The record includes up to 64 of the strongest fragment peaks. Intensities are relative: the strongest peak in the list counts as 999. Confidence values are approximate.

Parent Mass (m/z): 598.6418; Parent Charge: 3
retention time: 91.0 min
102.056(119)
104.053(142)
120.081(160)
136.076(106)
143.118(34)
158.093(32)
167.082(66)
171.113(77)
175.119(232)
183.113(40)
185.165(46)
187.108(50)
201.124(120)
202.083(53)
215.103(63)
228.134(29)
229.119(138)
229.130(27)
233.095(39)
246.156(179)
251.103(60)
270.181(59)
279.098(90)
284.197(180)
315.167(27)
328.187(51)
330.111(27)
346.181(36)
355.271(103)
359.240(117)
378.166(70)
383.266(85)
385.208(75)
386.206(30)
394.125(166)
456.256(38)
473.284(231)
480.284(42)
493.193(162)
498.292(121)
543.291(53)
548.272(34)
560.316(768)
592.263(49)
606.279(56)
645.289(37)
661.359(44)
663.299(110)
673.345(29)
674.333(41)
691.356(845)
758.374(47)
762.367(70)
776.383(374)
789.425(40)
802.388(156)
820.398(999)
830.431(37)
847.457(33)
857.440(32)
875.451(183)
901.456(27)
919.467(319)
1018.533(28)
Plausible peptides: {"LGLVDYDVVEMSNLAR": 0.99}
Modifications: none
Formula: C78H128N20O26S
Calculated monoisotopic mass: 1792.9029 Da
Explained intensity: 90%
Bond coverage: 14 of 15
Protein match: Adenylyltransferase and sulfurtransferase MOCS3 (MOCS3, O95396)
Protein positions: 109-124
Organism: Homo sapiens
Neutral mass: 1792.904 Da
Order taken from the database: L1-G2
Fragment annotation:
102.056(119) (E immonium)
104.053(142) (M immonium)
120.081(160) (none)
136.076(106) (Y immonium)
143.118(34) (a2)
158.093(32) (y1-NH3)
167.082(66) (none)
171.113(77) (b2)
175.119(232) (y1)
183.113(40) (none)
185.165(46) (none)
187.108(50) (internal VD-CO)
201.124(120) (internal VE-CO)
202.083(53) (internal SN)
215.103(63) (internal VD)
228.134(29) (internal NL)
229.119(138) (internal VE)
229.130(27) (y2-NH3)
233.095(39) (none)
246.156(179) (y2)
251.103(60) (internal DY-CO)
270.181(59) (internal GLV)
279.098(90) (internal DY)
284.197(180) (b3)
315.167(27) (internal SNL)
328.187(51) (internal LVD)
330.111(27) (none)
346.181(36) (y6++)
355.271(103) (a4)
359.240(117) (y3)
378.166(70) (internal VDY)
383.266(85) (b4)
385.208(75) (internal GLVD)
386.206(30) (internal SNLA)
394.125(166) (internal DYD)
456.256(38) (y4-NH3)
473.284(231) (y4)
480.284(42) (b5-H2O)
493.193(162) (internal VDYD)
498.292(121) (b5)
543.291(53) (y5-NH3)
548.272(34) (none)
560.316(768) (y5)
592.263(49) (none)
606.279(56) (none)
645.289(37) (none)
661.359(44) (b6)
663.299(110) (none)
673.345(29) (y6-H2O)
674.333(41) (y6-NH3)
691.356(845) (y6)
758.374(47) (b7-H2O)
762.367(70) (none)
776.383(374) (b7)
789.425(40) (none)
802.388(156) (y7-H2O)
820.398(999) (y7)
830.431(37) (none)
847.457(33) (a8)
857.440(32) (b8-H2O)
875.451(183) (b8)
901.456(27) (y8-H2O)
919.467(319) (y8)
1018.533(28) (y9)

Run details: Derived from Homo sapiens. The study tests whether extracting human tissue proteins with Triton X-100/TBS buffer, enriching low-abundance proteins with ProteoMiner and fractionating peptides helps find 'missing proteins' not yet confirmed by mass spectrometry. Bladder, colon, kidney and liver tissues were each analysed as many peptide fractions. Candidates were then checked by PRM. Sample conditions: material: kidney tissue; method: LC-MS/MS, Q Exactive HF. The proteins had been digested by trypsin. Ion dissociation was performed by HCD.